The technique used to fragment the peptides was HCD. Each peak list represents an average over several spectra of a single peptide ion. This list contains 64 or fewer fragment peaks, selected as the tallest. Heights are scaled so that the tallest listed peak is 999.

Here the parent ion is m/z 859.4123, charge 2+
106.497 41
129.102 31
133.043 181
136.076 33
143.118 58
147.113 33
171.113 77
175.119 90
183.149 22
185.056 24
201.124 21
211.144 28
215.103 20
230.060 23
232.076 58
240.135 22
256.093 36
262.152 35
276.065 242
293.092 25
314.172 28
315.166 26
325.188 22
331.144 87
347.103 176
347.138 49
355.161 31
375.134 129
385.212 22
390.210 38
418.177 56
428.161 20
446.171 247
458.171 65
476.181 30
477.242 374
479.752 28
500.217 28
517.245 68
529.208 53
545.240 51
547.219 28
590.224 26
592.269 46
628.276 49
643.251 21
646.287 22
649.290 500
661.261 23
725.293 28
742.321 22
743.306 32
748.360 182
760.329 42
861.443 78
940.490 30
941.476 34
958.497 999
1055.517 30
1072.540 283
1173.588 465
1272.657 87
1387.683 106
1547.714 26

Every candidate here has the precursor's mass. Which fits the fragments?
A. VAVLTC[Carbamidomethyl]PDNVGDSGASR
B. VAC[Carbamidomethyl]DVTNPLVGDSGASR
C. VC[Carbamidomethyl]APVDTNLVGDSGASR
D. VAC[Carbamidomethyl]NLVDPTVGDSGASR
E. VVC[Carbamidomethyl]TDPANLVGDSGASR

Answer: B, VAC[Carbamidomethyl]DVTNPLVGDSGASR.

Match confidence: 99%
Annotated peaks:
133.04: imm C(cam)
143.12: a2
171.11: b2
175.12: y1
183.15: int PL-28
201.12: int VT
211.14: int PL
215.10: int DV
232.08: int AC[Carbamidomethyl]
262.15: y2
276.07: int C[Carbamidomethyl]D
315.17: int VTN
325.19: int NPL
331.14: b3
347.10: int AC[Carbamidomethyl]D
375.13: int C[Carbamidomethyl]DV
385.21: int LVGD
390.21: y4
418.18: a4
428.16: b4-18
446.17: b4
476.18: int C[Carbamidomethyl]DVT
477.24: y5
479.75: y10^2+
517.25: a5
545.24: b5
592.27: y6
628.28: b6-18
646.29: b6
649.29: y7
742.32: b7-18
743.31: b7-17
748.36: y8
760.33: b7
861.44: y9
940.49: y10-18
941.48: y10-17
958.50: y10
1055.52: y11-17
1072.54: y11
1173.59: y12
1272.66: y13
1387.68: y14
1547.71: y15